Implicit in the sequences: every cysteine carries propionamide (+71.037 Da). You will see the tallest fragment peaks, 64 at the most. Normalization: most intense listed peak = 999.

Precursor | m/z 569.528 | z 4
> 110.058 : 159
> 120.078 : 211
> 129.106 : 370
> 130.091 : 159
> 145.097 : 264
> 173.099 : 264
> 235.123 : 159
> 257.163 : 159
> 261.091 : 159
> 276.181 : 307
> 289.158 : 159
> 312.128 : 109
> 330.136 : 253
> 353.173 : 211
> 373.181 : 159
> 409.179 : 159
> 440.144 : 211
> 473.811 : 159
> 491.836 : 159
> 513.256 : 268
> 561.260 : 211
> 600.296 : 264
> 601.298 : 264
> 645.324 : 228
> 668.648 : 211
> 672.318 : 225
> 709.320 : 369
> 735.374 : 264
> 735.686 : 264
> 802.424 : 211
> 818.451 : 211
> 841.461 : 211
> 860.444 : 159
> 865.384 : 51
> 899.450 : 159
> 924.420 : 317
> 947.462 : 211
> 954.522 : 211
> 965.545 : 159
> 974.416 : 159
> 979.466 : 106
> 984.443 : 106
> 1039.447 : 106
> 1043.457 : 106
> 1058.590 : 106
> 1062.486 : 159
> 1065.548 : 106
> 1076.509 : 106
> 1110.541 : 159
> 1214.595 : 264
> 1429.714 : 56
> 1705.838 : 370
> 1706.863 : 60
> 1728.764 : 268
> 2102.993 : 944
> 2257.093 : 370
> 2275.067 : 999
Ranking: {"KKM[Oxidation]EGDLNEMEIQLSHSNR": "85%", "KKMEGDLNEM[Oxidation]EIQLSHSNR": "5%"}
The peaks do not settle the modification site.
Bond coverage: 6 of 18 | Order not fixed by the main ion series: K1-N8, M10-E11, I12-L14, H16-S17, N18-R19
Fragment assignments (best match):
y2 289.158
y4 513.256
y5 600.296
y11²⁺ 672.318
b12-NH3²⁺ 709.320
y8 954.522
y9-H2O 1065.548
y10 1214.595

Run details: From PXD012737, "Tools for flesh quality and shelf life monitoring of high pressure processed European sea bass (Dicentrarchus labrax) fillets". Sample from Dicentrarchus labrax. Sample conditions: run type: pooled QC. Proteolysis was carried out with trypsin. MS used: TripleTOF 5600.